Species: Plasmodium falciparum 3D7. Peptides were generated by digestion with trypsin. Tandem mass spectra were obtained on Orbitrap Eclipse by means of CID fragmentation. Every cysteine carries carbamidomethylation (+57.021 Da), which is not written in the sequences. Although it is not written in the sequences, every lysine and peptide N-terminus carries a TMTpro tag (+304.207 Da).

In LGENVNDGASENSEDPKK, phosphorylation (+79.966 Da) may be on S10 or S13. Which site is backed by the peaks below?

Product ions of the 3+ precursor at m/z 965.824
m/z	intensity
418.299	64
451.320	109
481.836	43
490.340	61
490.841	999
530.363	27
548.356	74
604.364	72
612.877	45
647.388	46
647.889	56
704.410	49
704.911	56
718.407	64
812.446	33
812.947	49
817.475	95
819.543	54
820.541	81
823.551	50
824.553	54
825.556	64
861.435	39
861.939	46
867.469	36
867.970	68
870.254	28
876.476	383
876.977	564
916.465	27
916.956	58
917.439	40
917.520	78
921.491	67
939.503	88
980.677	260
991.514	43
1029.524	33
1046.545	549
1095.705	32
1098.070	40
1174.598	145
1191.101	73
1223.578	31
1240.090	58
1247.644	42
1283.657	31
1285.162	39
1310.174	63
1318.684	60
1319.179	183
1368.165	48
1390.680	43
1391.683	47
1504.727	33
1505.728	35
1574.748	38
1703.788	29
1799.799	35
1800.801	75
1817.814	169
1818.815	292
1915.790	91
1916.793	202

Placement on S13 fits b11 at 1390.680 and b12 at 1504.727; placement on S10 does not. The modification is placed on S13, which gives LGENVNDGASENS[+79.9663]EDPKK.

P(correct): 0.99
Labelled peaks: 451.320 is y1, 980.677 is y3, 490.841 is y3^2, 1095.705 is y4, 548.356 is y4^2, 612.877 is y5^2, 861.435 is y9^2, 418.299 is b1, 604.364 is b3, 718.407 is b4, 817.475 is b5, 1046.545 is b7, 1174.598 is b9, 1390.680 is b11, 1504.727 is b12, 1915.790 is b15, 647.388 is y6-H3PO4^2, 704.410 is y7-H3PO4^2, 812.446 is y9-H3PO4^2, 876.476 is y11-H3PO4^2, 916.465 is y11-H2O^2, 916.956 is y11-NH3^2, 1029.524 is b7-NH3, 1817.814 is b15-H3PO4, 530.363 is internal PK, 647.889 is y6-H3PO4^2+i, 704.911 is y7-H3PO4^2+i, 812.947 is y9-H3PO4^2+i, 861.939 is y9^2+i, 876.977 is y11-H3PO4^2+i, 1391.683 is b11+i, 1505.728 is b12+i, 1818.815 is b15-H3PO4+i, 1916.793 is b15+i